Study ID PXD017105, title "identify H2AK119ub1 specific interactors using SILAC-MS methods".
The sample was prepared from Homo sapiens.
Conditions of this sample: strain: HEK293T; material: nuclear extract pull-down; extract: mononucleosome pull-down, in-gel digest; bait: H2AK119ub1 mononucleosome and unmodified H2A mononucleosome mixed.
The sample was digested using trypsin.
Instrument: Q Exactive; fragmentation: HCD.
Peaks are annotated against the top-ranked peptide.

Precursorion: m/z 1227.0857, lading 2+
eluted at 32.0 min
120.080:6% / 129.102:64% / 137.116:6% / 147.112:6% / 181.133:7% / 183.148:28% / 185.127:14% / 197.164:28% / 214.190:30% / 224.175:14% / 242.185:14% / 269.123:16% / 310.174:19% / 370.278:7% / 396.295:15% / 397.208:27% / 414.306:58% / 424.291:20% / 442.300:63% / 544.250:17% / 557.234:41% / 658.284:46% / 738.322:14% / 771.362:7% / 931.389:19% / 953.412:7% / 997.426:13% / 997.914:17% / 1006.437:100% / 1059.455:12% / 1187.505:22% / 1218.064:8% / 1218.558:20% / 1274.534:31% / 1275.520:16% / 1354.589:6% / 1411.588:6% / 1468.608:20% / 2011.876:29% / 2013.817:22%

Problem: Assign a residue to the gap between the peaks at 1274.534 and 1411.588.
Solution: The residue matching the gap of 137.054 is histidine (H), residue mass 137.059.

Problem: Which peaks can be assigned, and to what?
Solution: [(120.080, "Imm-F"), (129.102, "y1-18"), (147.112, "y1"), (214.190, "a2"), (224.175, "b2-18"), (242.185, "b2"), (269.123, "PGN internal"), (310.174, "y2"), (397.208, "y3"), (414.306, "a4"), (424.291, "b4-18"), (442.300, "b4"), (544.250, "PGNFQ internal"), (557.234, "y4"), (658.284, "y5"), (771.362, "y6"), (931.389, "y7"), (997.426, "y18-18(2+)"), (997.914, "y18-17(2+)"), (1006.437, "y18(2+)"), (1059.455, "y8"), (1187.505, "y10"), (1218.064, "parent-18(2+)"), (1218.558, "parent-17(2+)"), (1274.534, "y11"), (1411.588, "y12"), (1468.608, "y13"), (2011.876, "y18")]

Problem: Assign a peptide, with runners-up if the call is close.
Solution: KITVPGNFQGHSGAQC(cam)ITC(cam)SYK (prob. 99%)